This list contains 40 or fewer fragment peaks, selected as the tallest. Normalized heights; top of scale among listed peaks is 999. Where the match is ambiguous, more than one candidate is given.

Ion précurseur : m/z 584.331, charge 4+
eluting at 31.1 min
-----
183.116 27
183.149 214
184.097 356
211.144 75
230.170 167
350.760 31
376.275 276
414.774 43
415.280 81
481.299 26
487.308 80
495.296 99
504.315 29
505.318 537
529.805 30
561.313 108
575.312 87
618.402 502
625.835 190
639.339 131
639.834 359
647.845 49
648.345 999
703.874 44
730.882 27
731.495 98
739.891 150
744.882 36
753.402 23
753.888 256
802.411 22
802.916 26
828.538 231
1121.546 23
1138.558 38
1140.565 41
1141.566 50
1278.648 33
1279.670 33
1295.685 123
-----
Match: [+229.1629]-LK[+229.1629]EC[+57.0215]C[+57.0215]EK[+100.0160]PLLEK[+229.1629]
Reliability: highly likely, 90%
Mods: a TMT 6/10/11-plex tag on the N-terminus, a TMT 6/10/11-plex tag on K2, carbamidomethylation on C4, carbamidomethylation on C5, succinylation on K7 and a TMT 6/10/11-plex tag on K12; Monoisotopic mass: 2333.2943 Da; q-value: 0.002; Protein: Albumin (ALB, P02768); Organism: Homo sapiens; Neutral mass: 2333.295 Da
Fragment matches: 183.149 (int PL-CO); 211.144 (int PL); 230.170 (cleaved tag); 350.760 (b2++); 376.275 (y1); 414.774 (y5++); 415.280 (b3++); 487.308 (y2-H2O); 495.296 (b4++); 505.318 (y2); 575.312 (b5++); 618.402 (y3); 639.834 (b6++); 744.882 (b7-H2O++); 753.888 (b7++); 802.411 (b8++); 802.916 (b8++ M+1); 828.538 (y5); 1278.648 (b6)

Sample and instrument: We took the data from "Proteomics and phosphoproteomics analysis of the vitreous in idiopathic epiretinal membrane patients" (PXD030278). Sample from Homo sapiens. Vitreous lysed with protease and phosphatase inhibitors, acetone-precipitated, trypsin-digested, TMT-labelled, high-pH RP fractionated into 9 fractions, IMAC phosphopeptide enrichment; nanoLC-MS/MS on Orbitrap Exploris 480 with FAIMS, DDA HCD. Conditions of this sample: material: vitreous humor. Digested with trypsin. The instrument in this experiment was Orbitrap Exploris 480; ions were fragmented by HCD.